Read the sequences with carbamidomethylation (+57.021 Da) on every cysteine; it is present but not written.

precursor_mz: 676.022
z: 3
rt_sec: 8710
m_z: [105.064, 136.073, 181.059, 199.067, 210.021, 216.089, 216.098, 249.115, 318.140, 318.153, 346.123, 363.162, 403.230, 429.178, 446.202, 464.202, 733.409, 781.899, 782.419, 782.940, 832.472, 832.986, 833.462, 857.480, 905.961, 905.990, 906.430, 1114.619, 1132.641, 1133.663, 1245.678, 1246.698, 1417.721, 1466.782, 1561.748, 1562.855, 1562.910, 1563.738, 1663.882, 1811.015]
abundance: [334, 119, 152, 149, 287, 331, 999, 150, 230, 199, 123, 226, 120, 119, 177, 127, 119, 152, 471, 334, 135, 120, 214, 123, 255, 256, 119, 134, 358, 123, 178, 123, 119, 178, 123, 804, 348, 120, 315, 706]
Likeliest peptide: SQFTPGYIQFRPINTEK, 90%
PTMs: none; Cleavages seen: 7 of 16; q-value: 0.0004; Precursor neutral mass: 2025.044 Da
Labelled peaks:
imm. Y: 136.07
b2-NH3: 199.07
b2: 216.10
int. PGY: 318.14
b3: 363.16
b4-H2O: 446.20
b4: 464.20
y12^2: 733.41
y13^2: 781.90
y14^2: 832.47
y14^2 iso1: 832.99
y7: 857.48
y15^2: 905.99
y9-H2O: 1114.62
y9: 1132.64
y9 iso1: 1133.66
y10: 1245.68
y10 iso1: 1246.70
y13: 1562.86
y14: 1663.88
y15: 1811.02

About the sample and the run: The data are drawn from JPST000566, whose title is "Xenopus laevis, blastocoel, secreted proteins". The biological material was derived from Xenopus laevis. The protein sample was treated with trypsin for digestion.